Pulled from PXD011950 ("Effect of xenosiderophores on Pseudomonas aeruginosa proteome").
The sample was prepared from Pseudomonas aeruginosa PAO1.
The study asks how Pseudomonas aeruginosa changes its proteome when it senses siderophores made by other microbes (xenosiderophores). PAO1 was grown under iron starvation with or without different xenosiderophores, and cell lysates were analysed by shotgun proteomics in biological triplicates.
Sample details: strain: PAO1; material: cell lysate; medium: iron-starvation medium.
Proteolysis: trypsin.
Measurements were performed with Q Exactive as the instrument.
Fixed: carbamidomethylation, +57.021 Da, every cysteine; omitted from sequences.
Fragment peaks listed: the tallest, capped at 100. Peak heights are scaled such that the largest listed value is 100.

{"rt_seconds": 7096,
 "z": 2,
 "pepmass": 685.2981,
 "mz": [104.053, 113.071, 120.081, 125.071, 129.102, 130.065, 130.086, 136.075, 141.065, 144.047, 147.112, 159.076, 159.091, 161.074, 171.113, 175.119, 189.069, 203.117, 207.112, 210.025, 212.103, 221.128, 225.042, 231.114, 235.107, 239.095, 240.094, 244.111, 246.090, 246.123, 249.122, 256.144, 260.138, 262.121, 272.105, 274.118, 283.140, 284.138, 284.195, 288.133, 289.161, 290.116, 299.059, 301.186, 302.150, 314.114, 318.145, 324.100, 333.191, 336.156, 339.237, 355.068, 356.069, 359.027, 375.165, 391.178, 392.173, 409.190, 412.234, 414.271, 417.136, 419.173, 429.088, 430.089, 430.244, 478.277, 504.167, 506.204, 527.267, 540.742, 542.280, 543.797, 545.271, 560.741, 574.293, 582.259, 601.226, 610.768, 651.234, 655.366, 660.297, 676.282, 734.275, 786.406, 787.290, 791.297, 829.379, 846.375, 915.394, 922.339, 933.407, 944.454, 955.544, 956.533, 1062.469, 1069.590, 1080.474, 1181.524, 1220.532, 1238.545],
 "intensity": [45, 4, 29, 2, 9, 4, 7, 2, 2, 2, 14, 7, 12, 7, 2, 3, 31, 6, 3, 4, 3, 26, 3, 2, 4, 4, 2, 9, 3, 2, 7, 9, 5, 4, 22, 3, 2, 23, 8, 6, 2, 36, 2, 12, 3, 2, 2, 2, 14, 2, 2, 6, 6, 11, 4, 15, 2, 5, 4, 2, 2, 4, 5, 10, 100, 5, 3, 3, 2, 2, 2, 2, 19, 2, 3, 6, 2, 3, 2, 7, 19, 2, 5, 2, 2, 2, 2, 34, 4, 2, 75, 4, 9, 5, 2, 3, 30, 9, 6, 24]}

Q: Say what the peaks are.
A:
104.053 imm. M
120.081 imm. F
129.102 y1-18
130.086 y1-17
141.065 int GT-18
147.112 y1
159.076 int GT
159.091 imm. W
161.074 a2
189.069 b2
207.112 int FS-28
221.128 int TF-28
231.114 int TF-18
235.107 int FS
246.123 int SW-28
249.122 int TF
256.144 int PW-28
262.121 a3
272.105 b3-18
274.118 int SW
284.138 int PW
290.116 b3
318.145 int TFS-18
333.191 y2
336.156 int TFS
412.234 y3-18
419.173 b4-18
430.244 y3
506.204 b5-18
540.742 y8^2
545.271 y4
582.259 y9-18^2
610.768 y10-18^2
660.297 y5
846.375 y6
915.394 y7-18
922.339 b8-18
933.407 y7
1062.469 y8-18
1080.474 y8
1181.524 y9
1220.532 y10-18
1238.545 y10

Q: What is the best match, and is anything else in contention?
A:
- MGTFSWDDPWK (high, 99%)

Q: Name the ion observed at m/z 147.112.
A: The ion y1 accounts for m/z 147.112: the last residue (K), charge 1+.

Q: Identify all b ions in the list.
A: b2 and b3.